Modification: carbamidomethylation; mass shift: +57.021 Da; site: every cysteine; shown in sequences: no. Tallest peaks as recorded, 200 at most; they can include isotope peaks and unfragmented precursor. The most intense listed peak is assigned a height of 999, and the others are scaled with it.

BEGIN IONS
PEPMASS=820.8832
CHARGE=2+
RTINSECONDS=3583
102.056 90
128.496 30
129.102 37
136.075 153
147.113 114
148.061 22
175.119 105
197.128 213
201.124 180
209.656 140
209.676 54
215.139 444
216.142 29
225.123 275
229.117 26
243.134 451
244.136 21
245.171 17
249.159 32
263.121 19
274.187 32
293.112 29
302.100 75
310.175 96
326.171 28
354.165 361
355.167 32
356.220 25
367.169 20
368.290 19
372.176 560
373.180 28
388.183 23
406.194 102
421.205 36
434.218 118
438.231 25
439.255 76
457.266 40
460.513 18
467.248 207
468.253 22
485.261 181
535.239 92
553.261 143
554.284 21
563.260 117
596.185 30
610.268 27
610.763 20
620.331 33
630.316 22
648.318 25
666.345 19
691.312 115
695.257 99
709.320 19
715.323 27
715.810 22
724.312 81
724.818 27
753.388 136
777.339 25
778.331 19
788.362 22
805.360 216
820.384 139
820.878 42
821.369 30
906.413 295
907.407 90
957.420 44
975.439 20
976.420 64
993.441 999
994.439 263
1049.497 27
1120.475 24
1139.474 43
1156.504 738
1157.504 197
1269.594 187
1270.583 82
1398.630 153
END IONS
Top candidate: EIELYSTNQECVR
How sure: near certain, 99%
Lower-ranked matches: nothing close
Mods: only the fixed ones
Chemical formula: C68H109N19O26S
Explained intensity: 73%
Cleavages seen: 11 of 12
Protein match: Ras-related protein RABC2a (RABC2A, O49841)
Residues the ladder does not order: E1-I2
Interpreted peaks:
102.056 → a1
136.075 → imm(Y)
175.119 → y1
215.139 → a2
216.142 → a2 M+1
225.123 → b2-18
243.134 → b2
244.136 → b2 M+1
274.187 → y2
354.165 → b3-18
355.167 → b3-18 M+1
356.220 → int(IEL)
372.176 → b3
373.180 → b3 M+1
388.183 → int(ELY-18)
406.194 → int(ELY)
434.218 → y3
457.266 → a4
467.248 → b4-18
468.253 → b4-18 M+1
485.261 → b4
563.260 → y4
620.331 → a5
630.316 → b5-18
648.318 → b5
691.312 → y5
805.360 → y6
820.878 → precursor(2+)
906.413 → y7
975.439 → y8-18
976.420 → y8-17
993.441 → y8
994.439 → y8 M+1
1139.474 → y9-17
1156.504 → y9
1157.504 → y9 M+1
1269.594 → y10
1398.630 → y11

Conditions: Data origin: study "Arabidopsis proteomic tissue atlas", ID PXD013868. The sample analysed here came from Arabidopsis thaliana. Sample details: strain: Columbia-0; genotype: wild type. The peptides result from digestion with trypsin. Run on Q Exactive HF, fragmented with HCD.